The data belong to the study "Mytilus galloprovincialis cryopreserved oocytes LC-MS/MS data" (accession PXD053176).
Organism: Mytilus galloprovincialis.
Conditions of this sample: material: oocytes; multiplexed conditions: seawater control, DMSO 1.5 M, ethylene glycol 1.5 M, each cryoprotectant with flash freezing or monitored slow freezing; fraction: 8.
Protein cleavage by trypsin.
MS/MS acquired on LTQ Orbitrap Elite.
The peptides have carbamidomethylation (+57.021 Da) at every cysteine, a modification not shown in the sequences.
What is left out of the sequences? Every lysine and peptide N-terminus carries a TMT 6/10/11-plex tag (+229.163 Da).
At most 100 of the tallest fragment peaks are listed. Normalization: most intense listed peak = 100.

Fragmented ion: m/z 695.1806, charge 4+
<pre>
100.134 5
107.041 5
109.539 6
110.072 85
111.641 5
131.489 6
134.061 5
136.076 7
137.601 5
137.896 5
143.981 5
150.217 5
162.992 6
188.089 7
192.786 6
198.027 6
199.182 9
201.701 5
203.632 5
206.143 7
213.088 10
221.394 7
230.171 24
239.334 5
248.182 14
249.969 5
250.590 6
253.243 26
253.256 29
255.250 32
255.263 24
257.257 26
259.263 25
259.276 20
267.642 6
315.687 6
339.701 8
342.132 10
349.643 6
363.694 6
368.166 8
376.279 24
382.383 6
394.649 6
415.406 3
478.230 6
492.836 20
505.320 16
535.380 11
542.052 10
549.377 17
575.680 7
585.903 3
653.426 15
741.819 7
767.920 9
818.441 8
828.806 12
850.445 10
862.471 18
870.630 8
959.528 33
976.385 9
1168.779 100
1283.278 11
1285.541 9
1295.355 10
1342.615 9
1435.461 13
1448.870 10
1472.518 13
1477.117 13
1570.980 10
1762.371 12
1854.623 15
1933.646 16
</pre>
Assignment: KLLGNIAHLLSVTPDELEK [99%]
Calculated mass: 2776.6671 Da | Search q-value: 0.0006 | Source protein: Myosin I (MGAL_10B026150, A0A8B6BZN5) | Location: 1012-1030 | Measured neutral mass: 2776.693 Da
Fragment ions: 110.072 [Imm-H], 230.171 [cleaved tag], 342.132 [int(PDE)], 376.279 [y_1], 492.836 [b_5++], 505.320 [y_2], 549.377 [b_6++], 653.426 [b_8++], 862.471 [y_5], 870.630 [b_4], 959.528 [y_6], 1168.779 [b_7]